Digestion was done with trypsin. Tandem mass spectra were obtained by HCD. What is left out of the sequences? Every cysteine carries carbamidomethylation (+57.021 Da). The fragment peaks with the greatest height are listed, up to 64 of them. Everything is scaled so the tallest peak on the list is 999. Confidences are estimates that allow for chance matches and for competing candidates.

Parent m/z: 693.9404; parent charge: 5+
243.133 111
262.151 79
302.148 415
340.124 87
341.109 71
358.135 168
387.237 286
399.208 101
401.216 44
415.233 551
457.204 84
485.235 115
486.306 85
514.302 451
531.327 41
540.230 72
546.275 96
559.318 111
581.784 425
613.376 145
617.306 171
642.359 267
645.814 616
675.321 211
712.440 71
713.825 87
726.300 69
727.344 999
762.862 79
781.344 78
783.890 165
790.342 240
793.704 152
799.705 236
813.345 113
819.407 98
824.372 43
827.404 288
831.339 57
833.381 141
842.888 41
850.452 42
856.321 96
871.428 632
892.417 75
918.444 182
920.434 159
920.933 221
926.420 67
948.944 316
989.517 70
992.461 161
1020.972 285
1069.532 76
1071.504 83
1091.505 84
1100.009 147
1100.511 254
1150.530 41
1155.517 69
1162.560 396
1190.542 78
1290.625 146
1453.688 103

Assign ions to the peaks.
y2 (262.151); int PGF (302.148); int QGGD (358.135); y3 (399.208); int VPGF (401.216); int PGFI (415.233); y12(3+) (485.235); int PGFIV (514.302); y4 (546.275); y9(2+) (581.784); b6 (613.376); y10(2+) (617.306); int PGFIVQ (642.359); y11(2+) (645.814); y5 (675.321); b7 (712.440); y12(2+) (727.344); y13(2+) (783.890); y6 (790.342); y23(3+) (799.705); y14(2+) (827.404); y7 (918.444); y16(2+) (920.434); y16(2+) 13C (920.933); y17(2+) (948.944); y18(2+) (992.461); y19(2+) (1020.972); y20(2+) (1071.504); y21-17(2+) (1091.505); y21(2+) (1100.009); y21(2+) 13C (1100.511); y22(2+) (1150.530); y9 (1162.560); y23-17(2+) (1190.542); y11 (1290.625); y12 (1453.688)

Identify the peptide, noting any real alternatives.
VVPGFIVQGGDPTGTGSGGESIYGAPFKDEFHSR
Certainty: confident

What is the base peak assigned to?
m/z 727.344, ion y12(2+), the last 12 residues (YGAPFKDEFHSR), charge 2+.